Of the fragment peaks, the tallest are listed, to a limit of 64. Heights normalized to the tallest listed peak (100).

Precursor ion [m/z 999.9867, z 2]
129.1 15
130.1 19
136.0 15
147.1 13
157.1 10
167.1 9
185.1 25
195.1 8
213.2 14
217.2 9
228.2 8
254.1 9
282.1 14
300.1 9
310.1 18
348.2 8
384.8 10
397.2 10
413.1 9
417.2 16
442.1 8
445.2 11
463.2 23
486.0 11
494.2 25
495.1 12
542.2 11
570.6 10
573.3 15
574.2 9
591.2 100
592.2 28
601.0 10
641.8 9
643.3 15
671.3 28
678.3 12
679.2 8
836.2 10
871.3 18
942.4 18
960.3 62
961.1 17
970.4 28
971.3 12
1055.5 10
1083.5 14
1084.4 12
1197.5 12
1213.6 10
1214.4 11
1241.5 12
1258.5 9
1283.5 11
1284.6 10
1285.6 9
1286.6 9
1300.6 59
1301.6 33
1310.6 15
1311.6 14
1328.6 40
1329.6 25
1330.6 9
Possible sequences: {"RGATATLPCVLGTS[Phospho]PPSYK": "likely, 70%", "RGATATLPCVLGT[Phospho]SPPSYK": "long shot, 25%"}
Localization is not certain.
Measured neutral mass: 1997.959 Da
Ion assignments (top candidate):
mz,ion
147.1,y1+
310.1,y2+
397.2,y3+
494.2,y4+
591.2,y5+
1328.6,y12+
671.3,b7+
871.3,b9+
970.4,b10+
1083.5,b11+
1241.5,b13+
130.1,y1-NH3+
1214.4,y11-NH3+
1310.6,b14-H3PO4+
643.3,a7+
1055.5,a11+
129.1,a1+ or y1-H2O+
136.0,immonium Y
592.2,y5+ isotope
971.3,b10+ isotope
1311.6,b14-H3PO4+ isotope
1329.6,y12+ isotope

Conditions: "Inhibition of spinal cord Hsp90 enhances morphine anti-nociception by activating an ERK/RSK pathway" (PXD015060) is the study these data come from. Sample organism: Mus musculus. Sample details: material: spinal cord lysate; extract: SDS-PAGE gel slice, in-gel trypsin digest. The peptides were measured on Orbitrap Fusion Lumos. MS2 resolution: low (0.5 m/z tolerance).